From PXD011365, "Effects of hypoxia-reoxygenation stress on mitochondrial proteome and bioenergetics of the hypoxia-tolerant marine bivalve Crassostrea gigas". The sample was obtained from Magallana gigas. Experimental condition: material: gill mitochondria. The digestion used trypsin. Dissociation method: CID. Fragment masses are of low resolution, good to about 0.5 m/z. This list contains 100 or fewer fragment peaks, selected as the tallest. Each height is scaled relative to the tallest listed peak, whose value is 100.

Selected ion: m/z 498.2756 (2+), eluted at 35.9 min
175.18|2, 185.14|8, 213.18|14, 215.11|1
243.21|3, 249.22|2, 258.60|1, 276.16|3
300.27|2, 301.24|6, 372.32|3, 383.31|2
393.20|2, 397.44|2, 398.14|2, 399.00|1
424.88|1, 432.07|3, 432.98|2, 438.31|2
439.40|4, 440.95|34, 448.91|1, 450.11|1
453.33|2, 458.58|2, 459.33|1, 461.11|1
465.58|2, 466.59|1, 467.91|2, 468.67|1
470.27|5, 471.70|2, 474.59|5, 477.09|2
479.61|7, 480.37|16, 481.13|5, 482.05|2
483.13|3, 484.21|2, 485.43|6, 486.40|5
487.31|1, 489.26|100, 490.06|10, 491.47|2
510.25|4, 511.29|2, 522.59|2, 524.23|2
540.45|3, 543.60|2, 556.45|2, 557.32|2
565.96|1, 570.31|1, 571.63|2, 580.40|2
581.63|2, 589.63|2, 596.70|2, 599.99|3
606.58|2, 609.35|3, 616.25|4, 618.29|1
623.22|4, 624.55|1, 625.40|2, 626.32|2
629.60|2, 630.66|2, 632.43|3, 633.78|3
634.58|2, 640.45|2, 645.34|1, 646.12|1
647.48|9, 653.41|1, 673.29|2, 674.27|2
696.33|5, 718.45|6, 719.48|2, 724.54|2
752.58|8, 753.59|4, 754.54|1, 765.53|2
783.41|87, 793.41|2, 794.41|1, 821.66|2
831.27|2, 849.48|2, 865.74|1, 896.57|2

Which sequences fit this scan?
VLSSSEFVK
How sure: secure, 99%

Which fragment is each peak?
* 185.14 = a2
* 213.18 = b2
* 300.27 = b3
* 489.26 = precursor-H2O²⁺
* 609.35 = y5
* 696.33 = y6
* 783.41 = y7
* 849.48 = b8

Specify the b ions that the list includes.
b2, b3 and b8.

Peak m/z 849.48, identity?
m/z 849.48 is assigned as b8, that is, the first 8 residues (VLSSSEFV), charge 1+.